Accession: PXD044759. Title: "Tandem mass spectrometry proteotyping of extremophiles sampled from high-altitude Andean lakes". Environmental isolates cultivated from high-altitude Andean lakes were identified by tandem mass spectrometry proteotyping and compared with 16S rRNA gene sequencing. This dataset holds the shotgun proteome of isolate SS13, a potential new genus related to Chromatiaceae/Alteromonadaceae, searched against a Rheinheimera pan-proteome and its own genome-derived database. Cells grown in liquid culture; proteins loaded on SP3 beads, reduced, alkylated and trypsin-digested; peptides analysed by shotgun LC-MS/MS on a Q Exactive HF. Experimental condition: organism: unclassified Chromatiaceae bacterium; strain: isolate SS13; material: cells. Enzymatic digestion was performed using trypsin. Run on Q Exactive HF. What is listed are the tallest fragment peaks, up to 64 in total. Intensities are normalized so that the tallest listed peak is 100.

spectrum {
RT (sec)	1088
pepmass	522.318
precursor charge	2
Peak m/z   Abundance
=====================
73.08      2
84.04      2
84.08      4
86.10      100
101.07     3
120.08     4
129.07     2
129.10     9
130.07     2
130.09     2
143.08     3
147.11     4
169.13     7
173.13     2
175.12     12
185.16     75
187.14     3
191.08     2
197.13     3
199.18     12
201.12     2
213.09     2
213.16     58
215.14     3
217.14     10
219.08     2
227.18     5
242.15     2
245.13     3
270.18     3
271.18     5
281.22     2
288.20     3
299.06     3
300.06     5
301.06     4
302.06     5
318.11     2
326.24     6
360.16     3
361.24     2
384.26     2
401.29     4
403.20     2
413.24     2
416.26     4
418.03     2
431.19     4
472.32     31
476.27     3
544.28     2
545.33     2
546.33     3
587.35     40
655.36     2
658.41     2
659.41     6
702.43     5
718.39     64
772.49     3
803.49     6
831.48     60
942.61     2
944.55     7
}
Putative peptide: VLIMDAIIR
Est. probability: 99%
Also possible: nothing close
Theoretical neutral mass: 1042.6209 Da
Matched intensity: 79%
Order not shown by the fragments: none
Interpreted peaks: 86.10: immonium L/I | 175.12: y1 | 185.16: a2 | 199.18: int(LI-CO) | 213.16: b2 | 217.14: int(IM-CO) | 227.18: int(LI) | 245.13: int(IM) | 271.18: y2-NH3 | 288.20: y2 | 318.11: int(MDA) | 326.24: b3 | 360.16: int(IMD) | 384.26: y3-NH3 | 401.29: y3 | 413.24: int(DAII) | 431.19: int(IMDA) | 472.32: y4 | 587.35: y5 | 718.39: y6 | 831.48: y7 | 944.55: y8